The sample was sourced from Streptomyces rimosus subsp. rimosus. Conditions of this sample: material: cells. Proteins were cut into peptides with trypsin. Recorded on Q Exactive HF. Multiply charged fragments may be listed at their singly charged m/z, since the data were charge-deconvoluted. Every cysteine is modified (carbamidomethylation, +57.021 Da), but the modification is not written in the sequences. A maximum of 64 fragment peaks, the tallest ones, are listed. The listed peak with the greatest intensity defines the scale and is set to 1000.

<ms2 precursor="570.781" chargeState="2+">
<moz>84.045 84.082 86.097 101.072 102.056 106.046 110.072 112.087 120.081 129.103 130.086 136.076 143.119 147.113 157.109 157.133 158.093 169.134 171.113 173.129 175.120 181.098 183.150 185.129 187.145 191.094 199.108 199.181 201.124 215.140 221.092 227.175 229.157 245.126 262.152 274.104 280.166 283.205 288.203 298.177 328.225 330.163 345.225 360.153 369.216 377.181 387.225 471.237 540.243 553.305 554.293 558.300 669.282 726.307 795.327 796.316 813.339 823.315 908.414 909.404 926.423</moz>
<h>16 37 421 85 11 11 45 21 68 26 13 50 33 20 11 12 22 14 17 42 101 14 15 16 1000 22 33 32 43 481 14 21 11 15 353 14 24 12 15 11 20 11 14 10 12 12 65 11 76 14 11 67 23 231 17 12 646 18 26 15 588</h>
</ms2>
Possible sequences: {"TLLSGEYDSR": "secure, 99%"}
Modified residues: none | Calculated mass: 1139.5459 Da | Explained intensity: 85% | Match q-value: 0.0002 | Source protein: Peptide chain release factor 2 (prfB, A0ABY3Z5C9) | Organism: Streptomyces rimosus | Observed mass: 1139.547 Da | Residues the ladder does not order: T1-L2
Interpreted peaks: 84.05 Imm-E-H2O; 86.10 Imm-L/I; 102.06 Imm-E; 112.09 Imm-R-NH3; 136.08 Imm-Y; 157.11 y1-H2O; 158.09 y1-NH3; 173.13 int LS-CO; 175.12 y1; 187.15 a2; 199.18 int LL-CO; 201.12 int LS; 215.14 b2; 227.18 int LL; 245.13 y2-NH3; 262.15 y2; 274.10 int SGE; 328.23 b3; 360.15 y3-NH3; 377.18 y3; 540.24 y4; 669.28 y5; 726.31 y6; 795.33 y7-H2O; 796.32 y7-NH3; 813.34 y7; 908.41 y8-H2O; 909.40 y8-NH3; 926.42 y8